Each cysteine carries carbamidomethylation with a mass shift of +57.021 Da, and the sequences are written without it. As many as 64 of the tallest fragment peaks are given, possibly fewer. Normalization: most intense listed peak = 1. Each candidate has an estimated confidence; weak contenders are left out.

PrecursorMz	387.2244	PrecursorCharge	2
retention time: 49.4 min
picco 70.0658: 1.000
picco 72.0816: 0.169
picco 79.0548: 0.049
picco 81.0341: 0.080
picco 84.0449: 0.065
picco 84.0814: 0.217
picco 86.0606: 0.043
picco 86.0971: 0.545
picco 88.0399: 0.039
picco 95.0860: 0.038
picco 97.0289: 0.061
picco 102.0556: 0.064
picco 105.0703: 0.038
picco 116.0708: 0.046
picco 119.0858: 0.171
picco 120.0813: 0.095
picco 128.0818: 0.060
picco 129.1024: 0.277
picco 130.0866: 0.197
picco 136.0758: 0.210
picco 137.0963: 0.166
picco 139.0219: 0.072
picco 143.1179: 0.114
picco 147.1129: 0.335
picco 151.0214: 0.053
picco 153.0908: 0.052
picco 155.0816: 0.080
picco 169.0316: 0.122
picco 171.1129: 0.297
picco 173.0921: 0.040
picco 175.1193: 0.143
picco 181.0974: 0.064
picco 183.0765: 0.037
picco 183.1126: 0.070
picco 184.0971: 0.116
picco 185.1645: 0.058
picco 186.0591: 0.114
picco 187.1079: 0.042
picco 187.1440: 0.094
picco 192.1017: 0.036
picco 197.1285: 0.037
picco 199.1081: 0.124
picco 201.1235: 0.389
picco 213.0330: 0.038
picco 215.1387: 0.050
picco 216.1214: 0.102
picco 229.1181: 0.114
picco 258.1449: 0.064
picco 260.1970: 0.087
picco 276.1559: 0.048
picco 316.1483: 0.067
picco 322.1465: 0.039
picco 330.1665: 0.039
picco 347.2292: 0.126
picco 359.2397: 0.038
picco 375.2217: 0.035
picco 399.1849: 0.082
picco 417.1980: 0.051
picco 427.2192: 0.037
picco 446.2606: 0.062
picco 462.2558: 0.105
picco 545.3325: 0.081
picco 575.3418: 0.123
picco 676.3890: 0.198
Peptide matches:
- PTLDSLK	0.99
PTMs: none; Cleavages seen: 6 of 6; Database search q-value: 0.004; Measured neutral mass: 772.434 Da; Stretches of unproven order: none
Labelled peaks: Imm-P at 70.0658, Imm-K-NH3 at 84.0814, Imm-L/I at 86.0971, Imm-D at 88.0399, y1-H2O at 129.1024, y1-NH3 at 130.0866, y1 at 147.1129, a2 at 171.1129, b2-H2O at 181.0974, int SL-H2O at 183.1126, int TL-CO at 187.1440, int TL-H2O at 197.1285, b2 at 199.1081, int SL at 201.1235, int TL at 215.1387, int LD at 229.1181, y2 at 260.1970, int LDS at 316.1483, int TLD at 330.1665, y3 at 347.2292, int TLDS at 417.1980, b4 at 427.2192, y4 at 462.2558, y5 at 575.3418, y6 at 676.3890

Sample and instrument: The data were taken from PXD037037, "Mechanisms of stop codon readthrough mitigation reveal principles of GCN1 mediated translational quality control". Species listed for the study: Caenorhabditis elegans and Homo sapiens. Protein digestion was performed with trypsin. Run on Q Exactive HF, fragmented with HCD.